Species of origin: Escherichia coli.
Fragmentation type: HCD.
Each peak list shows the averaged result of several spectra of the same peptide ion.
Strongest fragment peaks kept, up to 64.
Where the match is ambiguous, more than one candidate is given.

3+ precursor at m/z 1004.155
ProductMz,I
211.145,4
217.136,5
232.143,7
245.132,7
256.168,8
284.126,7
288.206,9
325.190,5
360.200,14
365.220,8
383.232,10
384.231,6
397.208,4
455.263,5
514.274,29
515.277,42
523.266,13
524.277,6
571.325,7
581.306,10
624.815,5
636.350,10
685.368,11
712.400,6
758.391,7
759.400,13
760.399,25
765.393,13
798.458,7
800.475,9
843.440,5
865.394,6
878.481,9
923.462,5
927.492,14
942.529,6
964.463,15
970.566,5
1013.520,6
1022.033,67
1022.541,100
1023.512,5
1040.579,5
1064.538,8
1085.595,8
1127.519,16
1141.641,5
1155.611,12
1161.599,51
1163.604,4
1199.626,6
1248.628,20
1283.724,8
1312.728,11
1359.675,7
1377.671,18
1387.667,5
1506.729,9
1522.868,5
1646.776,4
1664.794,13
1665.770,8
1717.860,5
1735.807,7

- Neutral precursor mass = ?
  The m/z less the proton mass (1.00728), all multiplied by 3, is 3009.443 Da.

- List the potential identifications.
  IAAGASAVM(ox)VGSMLAGTEESPGEIELYQGR
Confidence: 85%
Close rivals: IAAGASAVMVGSM(ox)LAGTEESPGEIELYQGR (15%)

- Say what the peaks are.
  {"232.143": "y2", "360.200": "y3", "523.266": "y4", "636.350": "y5", "765.393": "y6", "878.481": "y7", "1064.538": "y9", "1161.599": "y10", "581.306": "y10²⁺", "1248.628": "y11", "624.815": "y11²⁺", "1377.671": "y12", "1506.729": "y13", "1664.794": "y15", "1735.807": "y16", "256.168": "b3", "384.231": "b5", "1359.675": "y12-H2O", "1646.776": "y15-H2O", "524.277": "b7-H2O", "1013.520": "b12-H2O", "284.126": "int(PGE)", "397.208": "int(PGEI)", "1665.770": "y15+i"}